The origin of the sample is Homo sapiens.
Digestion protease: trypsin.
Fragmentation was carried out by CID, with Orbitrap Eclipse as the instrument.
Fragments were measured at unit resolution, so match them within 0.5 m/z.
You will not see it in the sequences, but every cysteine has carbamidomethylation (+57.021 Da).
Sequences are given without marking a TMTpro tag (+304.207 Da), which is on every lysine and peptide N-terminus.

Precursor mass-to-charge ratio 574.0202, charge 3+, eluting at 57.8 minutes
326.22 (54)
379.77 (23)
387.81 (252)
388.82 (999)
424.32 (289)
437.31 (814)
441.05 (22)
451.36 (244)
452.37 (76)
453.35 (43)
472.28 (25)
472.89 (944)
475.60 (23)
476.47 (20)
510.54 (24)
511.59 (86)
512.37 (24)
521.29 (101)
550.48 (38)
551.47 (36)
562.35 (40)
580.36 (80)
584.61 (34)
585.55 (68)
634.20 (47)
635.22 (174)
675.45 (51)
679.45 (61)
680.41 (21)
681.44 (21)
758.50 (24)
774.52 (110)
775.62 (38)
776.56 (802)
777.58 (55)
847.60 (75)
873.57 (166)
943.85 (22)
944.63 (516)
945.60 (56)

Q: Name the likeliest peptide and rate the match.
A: TPTAVVAPVEK (confident, 99%)

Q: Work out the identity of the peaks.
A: y(1) 451.36, y(2) 580.36, y(3) 679.45, y(4) 776.56, y(4) 2+ 388.82, y(5) 847.60, y(5) 2+ 424.32, b(4) 675.45, b(5) 774.52, b(5) 2+ 387.81, b(6) 873.57, b(6) 2+ 437.31, b(7) 944.63, b(7) 2+ 472.89, b(8) 2+ 521.29, b(10) 2+ 635.22, y(4)-H2O 758.50, y(1) isotope 452.37, y(3) isotope 680.41, b(5) isotope 775.62, y(4) isotope 777.58, b(7) isotope 945.60

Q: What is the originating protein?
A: CAP-Gly domain-containing linker protein 1 (CLIP1, P30622), residues 25 to 35.